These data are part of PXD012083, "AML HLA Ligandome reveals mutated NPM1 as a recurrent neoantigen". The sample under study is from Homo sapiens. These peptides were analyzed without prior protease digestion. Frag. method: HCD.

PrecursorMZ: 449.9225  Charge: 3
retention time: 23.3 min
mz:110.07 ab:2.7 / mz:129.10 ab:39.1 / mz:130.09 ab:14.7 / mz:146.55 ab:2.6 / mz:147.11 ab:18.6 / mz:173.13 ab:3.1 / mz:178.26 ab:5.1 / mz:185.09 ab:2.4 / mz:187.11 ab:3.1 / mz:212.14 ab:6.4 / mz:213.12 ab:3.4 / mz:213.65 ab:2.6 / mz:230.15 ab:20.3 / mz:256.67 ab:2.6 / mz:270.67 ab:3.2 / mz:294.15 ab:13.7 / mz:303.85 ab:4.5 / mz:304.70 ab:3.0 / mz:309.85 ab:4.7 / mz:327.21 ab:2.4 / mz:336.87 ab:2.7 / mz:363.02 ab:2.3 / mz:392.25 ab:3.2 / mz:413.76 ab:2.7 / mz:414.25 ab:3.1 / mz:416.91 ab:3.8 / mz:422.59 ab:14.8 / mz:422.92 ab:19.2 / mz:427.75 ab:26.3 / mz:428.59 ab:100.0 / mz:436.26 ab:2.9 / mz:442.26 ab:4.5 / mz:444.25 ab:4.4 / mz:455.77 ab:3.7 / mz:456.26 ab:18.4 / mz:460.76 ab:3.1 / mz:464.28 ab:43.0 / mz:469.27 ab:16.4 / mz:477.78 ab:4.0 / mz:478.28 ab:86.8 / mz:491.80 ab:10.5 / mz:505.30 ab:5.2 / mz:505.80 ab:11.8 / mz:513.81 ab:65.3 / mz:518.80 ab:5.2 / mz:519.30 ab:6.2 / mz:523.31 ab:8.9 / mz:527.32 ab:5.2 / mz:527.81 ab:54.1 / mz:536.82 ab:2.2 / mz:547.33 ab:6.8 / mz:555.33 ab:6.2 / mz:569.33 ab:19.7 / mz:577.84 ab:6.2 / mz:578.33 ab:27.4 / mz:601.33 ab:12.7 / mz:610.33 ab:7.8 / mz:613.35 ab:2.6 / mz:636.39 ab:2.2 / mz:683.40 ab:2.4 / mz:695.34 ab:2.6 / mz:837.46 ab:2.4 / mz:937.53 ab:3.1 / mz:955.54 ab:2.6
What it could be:
#1 RIRNISNTVM[+15.9949]K, probability 0.99
Error: +0.3 ppm
Explained intensity: 56%
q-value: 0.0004
Protein: Heat shock 70 kDa protein 14 (HSPA14, Q0VDF9)
Location: 56-66
Taxon: Homo sapiens
Measured neutral mass: 1346.746 Da
Order not fixed by the main ion series: R1-R3, S6-N7
Interpreted peaks: 129.10 = y_1-18; 130.09 = y_1-17; 147.11 = y_1; 213.65 = b_3^2+; 230.15 = y_2-64; 270.67 = b_4^2+; 294.15 = y_2; 327.21 = b_5^2+; 427.75 = b_7^2+; 428.59 = precursor-64^3+; 444.25 = precursor-17^3+; 469.27 = b_8-18^2+; 478.28 = b_8^2+; 518.80 = b_9-18^2+; 519.30 = b_9-18^2+ M+1; 523.31 = b_4-17; 527.81 = b_9^2+; 601.33 = b_10^2+; 636.39 = b_5-17; 695.34 = y_6; 937.53 = b_8-18; 955.54 = b_8